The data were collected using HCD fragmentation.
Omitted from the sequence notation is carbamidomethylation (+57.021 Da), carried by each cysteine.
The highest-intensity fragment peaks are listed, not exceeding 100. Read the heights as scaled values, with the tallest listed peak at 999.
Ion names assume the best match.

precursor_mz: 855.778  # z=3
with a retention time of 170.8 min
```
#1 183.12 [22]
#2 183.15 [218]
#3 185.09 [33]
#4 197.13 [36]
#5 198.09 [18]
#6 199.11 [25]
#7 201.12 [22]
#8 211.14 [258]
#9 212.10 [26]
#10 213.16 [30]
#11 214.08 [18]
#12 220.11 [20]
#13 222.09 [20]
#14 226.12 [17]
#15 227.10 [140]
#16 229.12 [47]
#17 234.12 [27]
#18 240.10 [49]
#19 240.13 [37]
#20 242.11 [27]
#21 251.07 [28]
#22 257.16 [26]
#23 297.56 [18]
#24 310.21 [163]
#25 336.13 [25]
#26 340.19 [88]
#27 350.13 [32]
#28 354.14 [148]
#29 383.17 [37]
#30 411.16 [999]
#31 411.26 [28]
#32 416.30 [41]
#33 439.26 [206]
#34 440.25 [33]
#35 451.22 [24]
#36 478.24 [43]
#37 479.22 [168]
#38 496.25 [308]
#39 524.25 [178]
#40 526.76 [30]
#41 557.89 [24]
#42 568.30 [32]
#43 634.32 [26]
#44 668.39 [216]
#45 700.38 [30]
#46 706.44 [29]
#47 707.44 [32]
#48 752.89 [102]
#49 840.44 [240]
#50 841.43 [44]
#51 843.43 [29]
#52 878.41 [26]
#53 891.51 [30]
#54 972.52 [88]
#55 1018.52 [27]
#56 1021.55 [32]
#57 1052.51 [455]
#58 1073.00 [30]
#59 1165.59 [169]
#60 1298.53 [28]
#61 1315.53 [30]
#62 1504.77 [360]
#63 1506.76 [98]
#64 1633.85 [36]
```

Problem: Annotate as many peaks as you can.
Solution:
m/z 416.30: y3 +LKR
m/z 668.39: y5 +HD
m/z 840.44: y7 +GD
m/z 478.24: y8²⁺ +D
m/z 1052.51: y9 +P
m/z 526.76: y9²⁺
m/z 1165.59: y10 +L
m/z 1504.77: y13 +PEI
m/z 752.89: y13²⁺
m/z 1021.55: y18²⁺
m/z 240.10: b2 +[Gln->pyro-Glu]-QQ
m/z 354.14: b3 +N
m/z 411.16: b4 +G
m/z 524.25: b5 +I
m/z 257.16: y4-H2O²⁺
m/z 222.09: b2-H2O
m/z 336.13: b3-H2O
m/z 212.10: a2
m/z 496.25: a5
m/z 183.15: PI-CO internal
m/z 197.13: VP internal
m/z 199.11: EP-CO internal
m/z 201.12: VE-CO internal
m/z 211.14: PI internal
m/z 213.16: IV internal
m/z 227.10: EP internal
m/z 229.12: VE internal
m/z 310.21: IVP internal
m/z 340.19: PEI internal
m/z 439.26: PIVE internal

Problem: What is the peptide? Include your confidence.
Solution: [Gln->pyro-Glu]-QQNGIVPIVEPEILPDGDHDLKR (99%)

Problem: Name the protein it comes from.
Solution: Fructose-bisphosphate aldolase C (ALDOC, P09972), residues 179 to 201 (shared; other genes: 1).

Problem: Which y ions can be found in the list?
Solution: y3, y5, y7, y8, y9, y10, y13 and y18.